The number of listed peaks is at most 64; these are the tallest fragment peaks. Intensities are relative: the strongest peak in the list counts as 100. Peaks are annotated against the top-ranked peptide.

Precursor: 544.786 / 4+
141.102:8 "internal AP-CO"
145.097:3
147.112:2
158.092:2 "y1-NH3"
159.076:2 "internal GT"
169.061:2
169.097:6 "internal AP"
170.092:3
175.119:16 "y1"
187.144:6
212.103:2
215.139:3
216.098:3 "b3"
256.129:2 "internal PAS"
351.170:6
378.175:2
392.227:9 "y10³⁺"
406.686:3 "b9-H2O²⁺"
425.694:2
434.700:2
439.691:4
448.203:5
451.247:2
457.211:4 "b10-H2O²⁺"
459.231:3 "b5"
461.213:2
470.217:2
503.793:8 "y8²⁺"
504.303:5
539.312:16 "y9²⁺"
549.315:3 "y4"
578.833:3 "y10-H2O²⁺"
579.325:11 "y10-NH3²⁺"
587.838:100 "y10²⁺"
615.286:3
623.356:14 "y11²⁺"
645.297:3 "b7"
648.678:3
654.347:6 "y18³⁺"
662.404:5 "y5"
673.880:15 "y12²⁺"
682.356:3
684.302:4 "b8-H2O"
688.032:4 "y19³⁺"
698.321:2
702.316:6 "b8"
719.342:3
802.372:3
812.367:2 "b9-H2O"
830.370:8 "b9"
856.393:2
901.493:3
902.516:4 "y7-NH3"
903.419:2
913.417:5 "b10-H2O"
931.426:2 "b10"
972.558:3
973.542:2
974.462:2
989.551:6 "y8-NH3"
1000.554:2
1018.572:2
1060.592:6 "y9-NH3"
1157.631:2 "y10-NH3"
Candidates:
* GGTSREGGQTAPASTRLFQVR, 99%
Modified residues: none
Molecular formula: C90H150N32O31
Calculated monoisotopic mass: 2175.1145 Da
Explained intensity: 77%
Bonds covered: 13 of 20
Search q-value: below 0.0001
Stretches of unproven order: S4-R5, E6-G7, S14-R16, F18-V20

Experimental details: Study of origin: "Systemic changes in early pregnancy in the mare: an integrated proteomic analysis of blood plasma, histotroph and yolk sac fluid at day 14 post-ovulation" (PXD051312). The sample was obtained from Equus caballus. Protease used: trypsin. Tandem mass spectra were obtained by HCD.